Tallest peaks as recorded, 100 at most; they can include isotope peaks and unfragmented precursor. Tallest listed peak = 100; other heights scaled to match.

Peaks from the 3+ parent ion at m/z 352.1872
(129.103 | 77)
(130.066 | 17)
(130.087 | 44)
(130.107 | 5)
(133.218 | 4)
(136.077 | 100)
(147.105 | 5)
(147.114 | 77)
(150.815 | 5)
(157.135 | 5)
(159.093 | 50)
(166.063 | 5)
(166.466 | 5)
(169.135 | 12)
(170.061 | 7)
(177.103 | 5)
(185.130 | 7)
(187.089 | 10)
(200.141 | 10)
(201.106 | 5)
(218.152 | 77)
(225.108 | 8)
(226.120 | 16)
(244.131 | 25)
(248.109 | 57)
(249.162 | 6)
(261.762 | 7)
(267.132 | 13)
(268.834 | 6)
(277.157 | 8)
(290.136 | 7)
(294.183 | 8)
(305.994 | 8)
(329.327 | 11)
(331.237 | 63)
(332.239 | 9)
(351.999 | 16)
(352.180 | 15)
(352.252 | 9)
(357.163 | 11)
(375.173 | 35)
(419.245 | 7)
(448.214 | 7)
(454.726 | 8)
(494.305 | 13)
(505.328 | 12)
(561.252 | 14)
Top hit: DKMWYLAK
How sure: 0.99
Modified residues: none | Molecular formula: C50H75N11O12S | Theoretical neutral mass: 1053.5317 Da | Precursor mass error: +7.6 ppm | Source protein: Large ribosomal subunit protein uL22m (MRPL22, Q9NWU5) | Precursor neutral mass: 1053.540 Da
Fragment annotation: y(1)-18 129.103, y(1)-17 130.087, y(1)-18+i 130.107, Imm-Y 136.077, y(1) 147.114, int. LA-28 157.135, Imm-W 159.093, int. LA 185.130, y(2)-18 200.141, y(2) 218.152, b(2)-18 226.120, b(2) 244.131, int. YL-28 249.162, int. YL 277.157, y(3) 331.237, y(3)+i 332.239, b(3)-18 357.163, b(3) 375.173, b(7)^2 454.726, y(4) 494.305, b(4) 561.252

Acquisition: Organism of origin: Homo sapiens. Proteolytic enzyme: trypsin. Which fragmentation method? HCD.